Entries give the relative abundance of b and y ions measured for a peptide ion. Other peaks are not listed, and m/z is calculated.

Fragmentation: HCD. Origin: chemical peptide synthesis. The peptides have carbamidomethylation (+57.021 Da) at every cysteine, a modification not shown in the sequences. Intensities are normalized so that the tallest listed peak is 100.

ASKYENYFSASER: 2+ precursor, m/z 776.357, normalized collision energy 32
1393.638	5.6 "y11+"
1377.596	1.4 "b12+"
1265.543	100.0 "y10+"
1102.480	84.6 "y9+"
1003.452	1.3 "b8+"
973.437	65.6 "y8+"
859.394	38.2 "y7+"
856.384	2.4 "b7+"
740.839	7.2 "y12++"
697.323	42.7 "y11++"
696.331	52.4 "y6+"
693.320	4.1 "b6+"
689.302	1.5 "b12++"
579.277	10.9 "b5+"
549.263	29.9 "y5+"
462.231	11.3 "y4+"
450.235	26.7 "b4+"
391.194	9.1 "y3+"
304.162	2.8 "y2+"
287.171	11.9 "b3+"
175.119	16.8 "y1+"
159.076	4.0 "b2+"

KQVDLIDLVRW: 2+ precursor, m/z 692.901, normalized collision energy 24
1256.700	64.0 "y10+"
1128.641	100.0 "y9+"
1029.573	54.4 "y8+"
1024.604	12.3 "b9+"
925.535	5.7 "b8+"
914.546	50.8 "y7+"
812.451	42.5 "b7+"
801.462	46.8 "y6+"
697.424	29.8 "b6+"
688.378	67.8 "y5+"
628.854	36.4 "y10++"
590.856	62.5 "b10++"
584.340	26.2 "b5+"
573.351	63.0 "y4+"
471.256	46.8 "b4+"
460.267	11.5 "y3+"
361.198	28.1 "y2+"
356.229	42.1 "b3+"
257.161	22.2 "b2+"
205.097	7.0 "y1+"

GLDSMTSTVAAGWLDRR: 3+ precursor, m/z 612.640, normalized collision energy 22
833.404	100.0 "y15++"
775.891	34.3 "y14++"
732.375	20.2 "y13++"
666.855	45.1 "y12++"
616.331	10.9 "y11++"
605.260	0.4 "b6+"
572.815	2.1 "y10++"
522.291	0.6 "y9++"
504.212	3.7 "b5+"
373.172	3.5 "b4+"
331.220	0.7 "y2+"
286.140	8.3 "b3+"
175.119	0.3 "y1+"
171.113	13.5 "b2+"
166.114	0.4 "y2++"

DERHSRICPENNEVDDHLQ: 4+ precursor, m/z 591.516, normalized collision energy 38
855.384	5.9 "y7+"
819.358	21.8 "b13++"
754.837	76.2 "b12++"
726.342	50.2 "y6+"
697.815	100.0 "b11++"
640.794	83.9 "b10++"
627.273	87.8 "y5+"
580.265	26.1 "y14+++"
576.272	9.4 "b9++"
546.574	5.2 "b13+++"
527.746	79.5 "b8++"
512.246	19.7 "y4+"
447.731	5.6 "b7++"
428.196	3.9 "y7++"
427.532	4.7 "b10+++"
401.178	8.2 "b3+"
397.219	27.3 "y3+"
391.189	17.5 "b6++"
352.166	16.1 "b8+++"
260.160	13.7 "y2+"
245.077	6.0 "b2+"
209.094	4.4 "b5+++"
147.076	99.8 "y1+"

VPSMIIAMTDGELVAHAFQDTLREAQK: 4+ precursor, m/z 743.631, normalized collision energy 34
1443.734	3.8 "y12+"
1306.675	7.0 "y11+"
1245.585	5.6 "b12+"
1235.638	7.1 "y10+"
1222.616	8.5 "y22++"
1166.073	19.1 "y21++"
1130.555	11.5 "y20++"
1088.569	4.7 "y9+"
1065.035	34.2 "y19++"
1014.511	22.0 "y18++"
960.511	8.2 "y8+"
956.997	21.3 "y17++"
928.487	5.8 "y16++"
863.965	20.4 "y15++"
845.484	7.1 "y7+"
843.447	7.7 "b8+"
815.413	8.6 "y22+++"
807.423	31.0 "y14++"
777.718	10.2 "y21+++"
757.889	34.7 "y13++"
754.039	13.9 "y20+++"
744.436	100.0 "y6+"
722.371	31.6 "y12++"
712.406	17.8 "b7+"
710.359	18.6 "y19+++"
676.676	7.1 "y18+++"
653.841	10.2 "y11++"
641.369	6.8 "b6+"
638.334	9.1 "y17+++"
631.352	5.0 "y5+"
619.327	3.2 "y16+++"
618.323	8.1 "y10++"
576.313	5.3 "y15+++"
538.618	2.6 "y14+++"
528.285	17.5 "b5+"
505.595	6.2 "y13+++"
481.916	5.9 "y12+++"
423.246	8.8 "y7++"
415.201	12.6 "b4+"
346.208	2.4 "y3+"
284.160	12.5 "b3+"
275.171	2.4 "y2+"
197.128	15.5 "b2+"
147.113	11.1 "y1+"

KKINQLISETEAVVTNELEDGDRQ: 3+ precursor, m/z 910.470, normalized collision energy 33
1454.821	6.0 "b13+"
1445.687	4.7 "y13+"
1374.650	8.4 "y12+"
1355.753	12.1 "b12+"
1284.716	5.1 "b11+"
1275.581	49.5 "y11+"
1176.513	87.7 "y10+"
1155.673	3.5 "b10+"
1075.465	55.5 "y9+"
1054.625	10.6 "b9+"
961.422	29.5 "y8+"
949.515	2.9 "b17++"
925.583	9.1 "b8+"
838.551	38.8 "b7+"
832.380	67.9 "y7+"
827.972	5.1 "b15++"
777.448	14.8 "b14++"
727.914	41.9 "b13++"
725.467	27.8 "b6+"
719.295	62.1 "y6+"
678.380	83.0 "b12++"
642.862	32.3 "b11++"
612.383	13.9 "b5+"
590.253	49.0 "y5+"
578.340	12.2 "b10++"
527.816	5.6 "b9++"
484.324	2.6 "b4+"
475.226	100.0 "y4+"
418.204	4.8 "y3+"
370.281	8.2 "b3+"
303.178	43.8 "y2+"
257.197	7.2 "b2+"
147.076	28.7 "y1+"
129.102	17.2 "b2++"

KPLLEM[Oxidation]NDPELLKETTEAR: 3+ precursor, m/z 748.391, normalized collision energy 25
1409.734	6.5 "b12+"
1296.650	5.1 "b11+"
1286.695	2.4 "y11+"
1183.566	7.0 "b10+"
1058.036	11.7 "y18++"
1009.509	10.3 "y17++"
999.509	8.5 "b17++"
957.471	40.7 "b8+"
952.967	4.2 "y16++"
947.516	9.9 "y8+"
896.425	8.7 "y15++"
884.464	2.0 "b15++"
834.432	20.8 "y7+"
833.940	4.4 "b14++"
831.904	5.3 "y14++"
769.418	2.0 "b13++"
706.337	24.0 "y6+"
705.371	2.2 "b12++"
648.829	6.5 "b11++"
643.851	100.0 "y11++"
592.287	5.4 "b10++"
577.294	7.2 "y5+"
530.803	9.8 "y9++"
476.246	1.5 "y4+"
474.261	5.5 "y8++"
452.323	2.3 "b4+"
417.719	7.2 "y7++"
339.239	1.4 "b3+"
246.156	16.1 "y2+"
226.155	4.3 "b2+"
175.119	1.3 "y1+"

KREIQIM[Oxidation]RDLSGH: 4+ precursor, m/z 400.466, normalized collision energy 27
831.378	0.4 "y7+"
655.389	1.3 "b5+"
650.364	0.7 "b10++"
593.822	0.7 "b9++"
593.306	0.6 "y10++"
536.764	9.3 "y9++"
528.241	11.0 "y5+"
527.330	3.1 "b4+"
490.921	7.4 "y12+++"
481.929	2.0 "b12+++"
472.735	28.2 "y8++"
462.922	1.6 "b11+++"
458.258	0.6 "b7++"
433.912	0.8 "b10+++"
416.193	14.1 "y7++"
414.246	2.7 "b3+"
413.214	3.7 "y4+"
396.217	100.0 "b9+++"
395.873	1.0 "y10+++"
358.178	0.3 "y9+++"
357.875	0.5 "b8+++"
342.675	2.1 "y6++"
328.198	1.7 "b5++"
315.492	1.1 "y8+++"
300.130	5.5 "y3+"
285.203	0.4 "b2+"
264.169	4.7 "b4++"
213.098	3.8 "y2+"
207.627	1.1 "b3++"
156.077	19.8 "y1+"

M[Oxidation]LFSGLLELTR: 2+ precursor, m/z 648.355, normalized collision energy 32
1148.667	11.4 "y10+"
1035.583	92.8 "y9+"
888.515	100.0 "y8+"
801.483	48.4 "y7+"
631.377	24.6 "y5+"
518.295	13.6 "y9++"
518.293	13.6 "y4+"
408.195	31.3 "b3+"
389.251	12.7 "y3+"
276.167	8.0 "y2+"
261.127	39.9 "b2+"
175.119	45.4 "y1+"

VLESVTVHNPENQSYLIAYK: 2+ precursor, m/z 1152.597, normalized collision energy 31
1995.018	4.7 "b18+"
1923.981	10.5 "b17+"
1810.897	13.4 "b16+"
1776.891	12.4 "y15+"
1697.813	7.4 "b15+"
1675.844	9.8 "y14+"
1576.775	57.0 "y13+"
1534.750	6.8 "b14+"
1447.718	8.1 "b13+"
1439.717	44.8 "y12+"
1325.674	100.0 "y11+"
1319.659	13.2 "b12+"
1205.616	12.3 "b11+"
1103.063	3.5 "y19++"
1099.578	13.2 "y9+"
1076.573	2.0 "b10+"
1046.521	6.7 "y18++"
998.013	2.2 "b18++"
985.535	6.0 "y8+"
982.000	11.0 "y17++"
979.521	73.4 "b9+"
938.484	4.9 "y16++"
905.952	8.6 "b16++"
888.949	19.4 "y15++"
865.478	46.3 "b8+"
857.477	13.5 "y7+"
849.410	13.4 "b15++"
788.891	25.5 "y13++"
770.445	12.0 "y6+"
767.878	29.0 "b14++"
728.419	8.7 "b7+"
724.362	18.9 "b13++"
663.340	3.5 "y11++"
660.333	4.0 "b12++"
629.350	16.4 "b6+"
607.381	27.8 "y5+"
528.303	9.8 "b5+"
494.297	42.9 "y4+"
429.234	22.5 "b4+"
381.213	97.8 "y3+"
342.202	20.6 "b3+"
310.176	77.1 "y2+"
213.160	38.2 "b2+"
147.113	34.9 "y1+"

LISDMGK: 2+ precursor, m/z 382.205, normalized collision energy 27
650.318	25.9 "y6+"
537.234	100.0 "y5+"
450.202	4.5 "y4+"
429.234	0.1 "b4+"
335.175	29.4 "y3+"
325.663	0.8 "y6++"
314.207	0.4 "b3+"
227.175	9.8 "b2+"
204.134	16.6 "y2+"
147.113	4.9 "y1+"

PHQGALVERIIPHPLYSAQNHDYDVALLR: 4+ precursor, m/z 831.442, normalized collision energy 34
1664.803	4.4 "y14+"
1501.739	4.1 "y13+"
1214.700	15.3 "b11+"
1111.595	6.6 "b20++"
1101.569	10.8 "y9+"
1054.574	7.0 "b19++"
1030.216	10.0 "y27+++"
988.532	12.3 "b9+"
987.530	12.4 "y26+++"
964.510	25.6 "y8+"
937.973	24.7 "y16++"
889.447	5.0 "y15++"
849.483	20.8 "y7+"
832.905	10.3 "y14++"
832.431	82.6 "b8+"
825.428	4.3 "b22+++"
751.373	6.1 "y13++"
724.910	7.3 "b13++"
703.389	4.8 "b7+"
703.385	4.8 "b19+++"
686.420	5.7 "y6+"
656.380	4.1 "b12++"
607.854	13.5 "b11++"
604.320	4.6 "b6+"
571.393	19.7 "y5+"
551.288	12.9 "y9++"
472.324	5.0 "y4+"
401.287	2.5 "y3+"
363.178	11.7 "b3+"
288.203	6.3 "y2+"
235.119	100.0 "b2+"
175.119	24.2 "y1+"